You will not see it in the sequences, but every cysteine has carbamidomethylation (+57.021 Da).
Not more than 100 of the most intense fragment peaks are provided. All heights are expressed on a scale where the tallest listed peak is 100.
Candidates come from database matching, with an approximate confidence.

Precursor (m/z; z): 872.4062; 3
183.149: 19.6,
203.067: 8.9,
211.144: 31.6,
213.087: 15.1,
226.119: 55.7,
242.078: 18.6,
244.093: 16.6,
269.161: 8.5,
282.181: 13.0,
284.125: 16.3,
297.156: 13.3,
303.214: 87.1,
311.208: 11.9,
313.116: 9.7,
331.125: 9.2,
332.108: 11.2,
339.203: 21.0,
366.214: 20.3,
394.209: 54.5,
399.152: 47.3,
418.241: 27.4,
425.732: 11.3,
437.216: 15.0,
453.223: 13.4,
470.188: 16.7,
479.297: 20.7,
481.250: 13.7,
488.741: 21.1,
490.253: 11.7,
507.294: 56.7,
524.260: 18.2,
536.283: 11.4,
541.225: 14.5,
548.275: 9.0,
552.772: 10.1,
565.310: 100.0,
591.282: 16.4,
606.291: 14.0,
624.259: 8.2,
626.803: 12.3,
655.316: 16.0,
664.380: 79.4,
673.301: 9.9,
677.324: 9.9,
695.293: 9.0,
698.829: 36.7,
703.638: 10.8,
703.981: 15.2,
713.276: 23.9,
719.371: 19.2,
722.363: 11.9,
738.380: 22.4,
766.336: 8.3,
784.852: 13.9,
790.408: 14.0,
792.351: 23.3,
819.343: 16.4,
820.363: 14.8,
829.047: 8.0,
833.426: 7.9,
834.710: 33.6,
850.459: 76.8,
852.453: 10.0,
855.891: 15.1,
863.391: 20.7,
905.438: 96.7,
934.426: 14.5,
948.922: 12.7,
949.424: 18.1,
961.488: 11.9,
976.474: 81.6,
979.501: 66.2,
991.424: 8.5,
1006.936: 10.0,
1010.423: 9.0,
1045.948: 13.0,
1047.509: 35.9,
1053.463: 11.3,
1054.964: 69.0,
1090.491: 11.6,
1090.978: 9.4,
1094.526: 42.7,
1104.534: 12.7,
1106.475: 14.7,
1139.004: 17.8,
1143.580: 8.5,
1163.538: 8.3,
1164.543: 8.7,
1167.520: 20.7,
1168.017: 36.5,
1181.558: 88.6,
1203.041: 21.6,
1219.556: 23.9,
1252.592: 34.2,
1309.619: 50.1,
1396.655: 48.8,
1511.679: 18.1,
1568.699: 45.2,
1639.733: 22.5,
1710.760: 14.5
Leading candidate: PIAGPAPDADAAGDSGASDEWVFDRK
Estimated confidence: possible, 40%
Next best: IPAGPAPDADAAGDSGASDEWVFDRK (unlikely, 30%)
Matched peaks, taking the likeliest candidate:
mz,ion
303.214,y2
418.241,y3
565.310,y4
664.380,y5
850.459,y6
425.732,y6²⁺
979.501,y7
490.253,y7²⁺
1094.526,y8
1181.558,y9
591.282,y9²⁺
1252.592,y10
626.803,y10²⁺
1309.619,y11
655.316,y11²⁺
1396.655,y12
698.829,y12²⁺
1511.679,y13
1568.699,y14
784.852,y14²⁺
1639.733,y15
820.363,y15²⁺
1710.760,y16
855.891,y16²⁺
948.922,y18²⁺
1054.964,y20²⁺
1090.491,y21²⁺
1139.004,y22²⁺
1167.520,y23²⁺
1203.041,y24²⁺
211.144,b2
282.181,b3
339.203,b4
507.294,b6
719.371,b8
790.408,b9
905.438,b10
976.474,b11
1047.509,b12
1104.534,b13
1219.556,b14
833.426,y6-NH3
961.488,y7-H2O
481.250,y7-H2O²⁺
1163.538,y9-H2O
1164.543,y9-NH3
1045.948,y20-H2O²⁺
183.149,a2
311.208,a4
479.297,a6
203.067,DS internal
213.087,PD internal
226.119,AGP internal
244.093,AGD internal
284.125,APD internal
297.156,AGPA internal
331.125,AGDS internal
332.108,SDE internal
399.152,PDAD internal
470.188,PDADA internal
541.225,PDADAA internal
949.424,y18²⁺ iso1
1168.017,y23²⁺ iso1

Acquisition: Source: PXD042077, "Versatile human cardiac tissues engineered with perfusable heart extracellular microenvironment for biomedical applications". Organism of origin: Sus scrofa domesticus. The sample: material: decellularized heart extracellular matrix hydrogel. Digestion: trypsin. Precursors were fragmented using HCD; instrument: Q Exactive HF.